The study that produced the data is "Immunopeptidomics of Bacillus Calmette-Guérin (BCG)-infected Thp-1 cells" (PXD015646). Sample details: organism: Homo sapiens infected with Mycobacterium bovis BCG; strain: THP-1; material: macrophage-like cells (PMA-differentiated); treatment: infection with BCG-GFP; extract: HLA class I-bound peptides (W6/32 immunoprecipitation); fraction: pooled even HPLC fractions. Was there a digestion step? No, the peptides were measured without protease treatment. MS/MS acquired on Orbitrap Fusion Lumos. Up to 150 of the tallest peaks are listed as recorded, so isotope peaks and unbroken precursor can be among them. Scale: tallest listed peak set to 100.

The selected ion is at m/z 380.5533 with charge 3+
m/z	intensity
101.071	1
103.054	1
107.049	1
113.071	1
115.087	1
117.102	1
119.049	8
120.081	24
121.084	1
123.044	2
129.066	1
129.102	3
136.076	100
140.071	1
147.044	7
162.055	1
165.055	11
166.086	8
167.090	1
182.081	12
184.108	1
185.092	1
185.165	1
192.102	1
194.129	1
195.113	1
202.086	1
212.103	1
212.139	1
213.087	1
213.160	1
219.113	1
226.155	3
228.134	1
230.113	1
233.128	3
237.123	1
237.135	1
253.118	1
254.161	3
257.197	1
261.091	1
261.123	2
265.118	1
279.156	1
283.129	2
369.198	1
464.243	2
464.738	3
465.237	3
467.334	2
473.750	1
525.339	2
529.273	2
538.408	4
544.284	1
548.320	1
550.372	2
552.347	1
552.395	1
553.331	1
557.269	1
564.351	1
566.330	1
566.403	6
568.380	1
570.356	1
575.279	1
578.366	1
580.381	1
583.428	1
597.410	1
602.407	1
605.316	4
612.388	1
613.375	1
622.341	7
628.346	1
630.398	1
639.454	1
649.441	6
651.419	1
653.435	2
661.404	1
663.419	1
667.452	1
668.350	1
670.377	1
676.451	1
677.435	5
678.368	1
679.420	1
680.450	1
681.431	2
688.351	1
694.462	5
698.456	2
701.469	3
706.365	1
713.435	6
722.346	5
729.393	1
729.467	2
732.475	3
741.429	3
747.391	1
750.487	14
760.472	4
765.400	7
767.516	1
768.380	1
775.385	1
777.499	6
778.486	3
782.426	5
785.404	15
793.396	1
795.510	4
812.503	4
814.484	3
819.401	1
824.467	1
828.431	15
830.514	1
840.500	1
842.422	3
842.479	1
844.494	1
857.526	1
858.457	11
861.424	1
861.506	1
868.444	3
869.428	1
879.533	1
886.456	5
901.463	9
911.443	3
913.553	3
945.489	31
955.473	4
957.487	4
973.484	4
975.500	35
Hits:
#1 YPKKLVQTY - 0.98
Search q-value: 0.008
Neutral mass: 1138.638 Da
Stretches of unproven order: Y1-P2, K4-L5
Annotated peaks: 136.076 imm. Y, 182.081 y1, 566.403 PKKLV internal, 694.462 PKKLVQ internal, 701.469 a6, 233.128 a2, 283.129 y2, 261.123 b2, 467.334 PKKL internal, 729.467 b6, 630.398 b5, 101.071 imm. Q, 265.118 y2-H2O, 195.113 b3++, 612.388 b5-H2O, 613.375 b5-NH3, 857.526 b7, 840.500 b7-NH3, 879.533 y7